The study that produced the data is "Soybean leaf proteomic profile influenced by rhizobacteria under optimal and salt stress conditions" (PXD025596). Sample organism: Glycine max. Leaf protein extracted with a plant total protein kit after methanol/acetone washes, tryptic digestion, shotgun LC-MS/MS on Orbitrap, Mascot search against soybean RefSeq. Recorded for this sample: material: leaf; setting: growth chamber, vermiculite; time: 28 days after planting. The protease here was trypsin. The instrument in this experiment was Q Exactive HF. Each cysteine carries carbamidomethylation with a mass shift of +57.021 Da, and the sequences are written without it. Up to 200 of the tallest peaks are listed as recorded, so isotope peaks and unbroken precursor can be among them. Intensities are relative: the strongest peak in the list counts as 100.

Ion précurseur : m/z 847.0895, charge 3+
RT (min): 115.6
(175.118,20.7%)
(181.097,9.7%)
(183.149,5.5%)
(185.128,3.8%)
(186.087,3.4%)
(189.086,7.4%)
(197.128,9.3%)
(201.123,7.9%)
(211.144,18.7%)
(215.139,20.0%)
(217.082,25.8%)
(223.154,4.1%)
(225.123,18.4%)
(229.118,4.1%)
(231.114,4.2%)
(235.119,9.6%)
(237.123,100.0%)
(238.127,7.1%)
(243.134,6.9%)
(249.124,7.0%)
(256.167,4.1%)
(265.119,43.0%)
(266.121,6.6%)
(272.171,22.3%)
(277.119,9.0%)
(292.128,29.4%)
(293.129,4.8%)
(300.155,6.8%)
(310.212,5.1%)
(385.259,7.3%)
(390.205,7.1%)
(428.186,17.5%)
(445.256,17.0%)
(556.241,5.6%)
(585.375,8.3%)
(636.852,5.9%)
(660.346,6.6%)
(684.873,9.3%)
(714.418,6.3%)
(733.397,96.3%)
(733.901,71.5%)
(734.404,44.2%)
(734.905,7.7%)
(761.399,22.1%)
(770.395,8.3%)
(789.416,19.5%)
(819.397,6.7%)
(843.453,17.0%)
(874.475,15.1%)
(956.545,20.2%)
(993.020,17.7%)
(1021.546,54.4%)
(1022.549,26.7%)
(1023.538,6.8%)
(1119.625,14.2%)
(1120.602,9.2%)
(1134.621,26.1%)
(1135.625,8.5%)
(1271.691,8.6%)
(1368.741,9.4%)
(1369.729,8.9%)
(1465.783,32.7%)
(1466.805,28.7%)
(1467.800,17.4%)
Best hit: TYYQFELEPPHIFITATAAGNR
Probability: 99%
Molecular formula: C118H171N29O34; Calculated mass: 2538.2543 Da; Matched intensity: 72%; Bonds covered: 12 of 21; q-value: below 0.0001; Measured neutral mass: 2538.247 Da
Fragment ions: y1 = 175.12 | int(IT-H2O) = 197.13 | int(IT) = 215.14 | int(EL-H2O) = 225.12 | int(PH) = 235.12 | a2 = 237.12 | a2 M+1 = 238.13 | int(EL) = 243.13 | int(FE-CO) = 249.12 | b2 = 265.12 | b2 M+1 = 266.12 | int(FE) = 277.12 | int(YQ) = 292.13 | int(YQ) M+1 = 293.13 | int(FEL) = 390.21 | b3 = 428.19 | int(PPHI) = 445.26 | b4 = 556.24 | y7 = 660.35 | y13 2+ = 684.87 | y14 2+ = 733.40 | y14 2+ M+1 = 733.90 | y14 2+ M+2 = 734.40 | y14 2+ M+3 = 734.91 | y8 = 761.40 | y15-NH3 2+ = 789.42 | y9 = 874.48 | y10 = 1021.55 | y10 M+1 = 1022.55 | y11 = 1134.62 | y11 M+1 = 1135.63 | y12 = 1271.69 | y13 = 1368.74 | y14 = 1465.78